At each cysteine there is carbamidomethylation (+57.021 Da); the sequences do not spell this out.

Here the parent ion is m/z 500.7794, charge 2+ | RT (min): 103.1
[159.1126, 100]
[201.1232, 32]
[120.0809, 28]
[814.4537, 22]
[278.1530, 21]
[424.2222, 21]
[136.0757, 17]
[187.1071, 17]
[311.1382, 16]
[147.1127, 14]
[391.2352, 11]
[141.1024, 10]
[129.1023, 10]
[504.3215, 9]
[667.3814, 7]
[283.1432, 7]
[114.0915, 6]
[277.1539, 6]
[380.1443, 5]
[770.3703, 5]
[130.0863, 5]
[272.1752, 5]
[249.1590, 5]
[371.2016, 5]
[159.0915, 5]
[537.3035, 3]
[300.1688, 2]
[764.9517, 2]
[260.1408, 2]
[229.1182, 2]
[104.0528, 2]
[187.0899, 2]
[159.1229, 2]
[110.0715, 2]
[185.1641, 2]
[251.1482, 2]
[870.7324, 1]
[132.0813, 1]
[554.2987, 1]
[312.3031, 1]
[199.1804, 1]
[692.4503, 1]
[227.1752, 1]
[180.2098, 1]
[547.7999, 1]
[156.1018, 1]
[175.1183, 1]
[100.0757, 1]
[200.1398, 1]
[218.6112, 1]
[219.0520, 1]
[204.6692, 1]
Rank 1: SVFYLLMK (99%)
Modified residues: none; Molecular formula: C49H77N9O11S; Calculated monoisotopic mass: 999.5463 Da; Error: -2.1 ppm; Explained intensity: 75%; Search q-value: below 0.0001; Source protein: Nucleolar pre-ribosomal-associated protein 1 (Urb1, Q571H0); Position in protein: 636-643; Order not shown by the fragments: S1-V2
Matched peaks: 104.05 = immonium M; 120.08 = immonium F; 129.10 = y(1)-H2O; 130.09 = y(1)-NH3; 136.08 = immonium Y; 147.11 = y(1); 159.11 = a(2); 187.11 = b(2); 199.18 = LL-CO internal; 227.18 = LL internal; 249.16 = YL-CO internal; 260.14 = y(2)-H2O; 277.15 = YL internal; 278.15 = y(2); 283.14 = FY-CO internal; 311.14 = FY internal; 391.24 = y(3); 424.22 = FYL internal; 504.32 = y(4); 537.30 = FYLL internal; 667.38 = y(5); 814.45 = y(6)

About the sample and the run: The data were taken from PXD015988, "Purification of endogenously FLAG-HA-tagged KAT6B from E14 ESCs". Origin (species): Mus musculus. Peptides were produced with trypsin as the protease. The instrument in this experiment was Orbitrap Fusion Lumos; ions were fragmented by HCD.